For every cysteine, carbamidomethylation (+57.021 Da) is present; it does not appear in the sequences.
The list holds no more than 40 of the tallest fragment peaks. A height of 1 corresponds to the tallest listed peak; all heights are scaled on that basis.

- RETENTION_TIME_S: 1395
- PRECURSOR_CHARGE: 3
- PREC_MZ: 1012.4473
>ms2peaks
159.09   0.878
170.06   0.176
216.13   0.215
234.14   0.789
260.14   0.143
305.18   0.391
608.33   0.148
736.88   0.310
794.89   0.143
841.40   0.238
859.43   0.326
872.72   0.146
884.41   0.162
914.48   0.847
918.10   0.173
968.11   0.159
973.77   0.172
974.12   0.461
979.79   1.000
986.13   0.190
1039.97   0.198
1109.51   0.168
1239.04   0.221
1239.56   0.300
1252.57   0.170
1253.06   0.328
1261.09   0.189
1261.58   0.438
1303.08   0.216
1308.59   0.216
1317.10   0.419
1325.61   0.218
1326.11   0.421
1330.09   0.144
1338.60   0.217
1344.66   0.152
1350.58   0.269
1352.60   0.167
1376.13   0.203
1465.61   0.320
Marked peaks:
- 234.14: y2
- 305.18: y3
- 859.43: y8
- 608.33: y11 2+
- 736.88: y13 2+
- 1253.06: y22 2+
- 216.13: y2-H2O
- 1261.09: y24-H3PO4 2+
- 1325.61: y25-H3PO4 2+
- 1376.13: y26-H3PO4 2+
- 1350.58: b13-H3PO4
- 1465.61: b14-H3PO4
- 1039.97: b19-H3PO4 2+
- 1317.10: b24-H3PO4 2+
- 1352.60: b25-H3PO4 2+
- 260.14: a2
- 979.79: prec-H3PO4 3+
- 159.09: imm(W)
- 1261.58: y24-H3PO4 2+ iso1
- 1326.11: y25-H3PO4 2+ iso1
Possible peptides: {"WTEGGGHS[Phospho]REGVDDQESLRPSNQQASK": 0.80, "WT[Phospho]EGGGHSREGVDDQESLRPSNQQASK": 0.10}
Localization is not certain.
Organism: Mus musculus; Observed mass: 3034.320 Da

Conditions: This sample is of Mus musculus origin. Cleavage enzyme: trypsin. Fragmentation was carried out by HCD, with Orbitrap Fusion Lumos as the instrument.